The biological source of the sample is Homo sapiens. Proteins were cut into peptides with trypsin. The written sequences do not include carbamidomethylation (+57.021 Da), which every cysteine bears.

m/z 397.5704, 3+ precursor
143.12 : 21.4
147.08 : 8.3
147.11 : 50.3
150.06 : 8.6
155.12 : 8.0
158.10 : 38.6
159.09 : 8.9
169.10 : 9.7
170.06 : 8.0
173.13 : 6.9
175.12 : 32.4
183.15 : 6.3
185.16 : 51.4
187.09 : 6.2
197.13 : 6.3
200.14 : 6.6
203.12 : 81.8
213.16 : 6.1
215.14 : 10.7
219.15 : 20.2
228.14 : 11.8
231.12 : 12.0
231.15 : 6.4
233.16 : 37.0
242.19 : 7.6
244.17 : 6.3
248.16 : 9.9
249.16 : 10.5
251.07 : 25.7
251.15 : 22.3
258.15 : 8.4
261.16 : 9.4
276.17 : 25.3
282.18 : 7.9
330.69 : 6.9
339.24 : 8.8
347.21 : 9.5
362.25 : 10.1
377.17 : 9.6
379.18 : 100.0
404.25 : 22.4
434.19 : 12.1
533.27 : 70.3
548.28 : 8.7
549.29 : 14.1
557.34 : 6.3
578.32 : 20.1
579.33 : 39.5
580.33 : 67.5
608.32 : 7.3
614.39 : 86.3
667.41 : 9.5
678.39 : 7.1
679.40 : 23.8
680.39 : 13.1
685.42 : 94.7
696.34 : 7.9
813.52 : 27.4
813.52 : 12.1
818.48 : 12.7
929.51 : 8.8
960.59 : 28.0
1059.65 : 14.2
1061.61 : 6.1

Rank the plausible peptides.
MVFKAPIKEK - 0.99

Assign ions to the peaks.
147.11 [y1 +K], 404.25 [y3 +KE], 614.39 [y5 +PI], 685.42 [y6 +A], 813.52 [y7 +K], 960.59 [y8 +F], 1059.65 [y9 +V], 231.12 [b2 +MV], 258.15 [y2-18], 667.41 [y6-18], 203.12 [a2], 282.18 [internal-API], 339.24 [internal-PIK], 347.21 [internal-FKA]

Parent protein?
Coronin-2B (CORO2B, Q9UQ03), residues 407 to 416.

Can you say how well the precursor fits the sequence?
The m/z calculates to 397.5704, so the error is +0.1 ppm.

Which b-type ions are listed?
b2.

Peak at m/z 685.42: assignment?
m/z 685.42 is y6: the last 6 residues (APIKEK), charge 1+.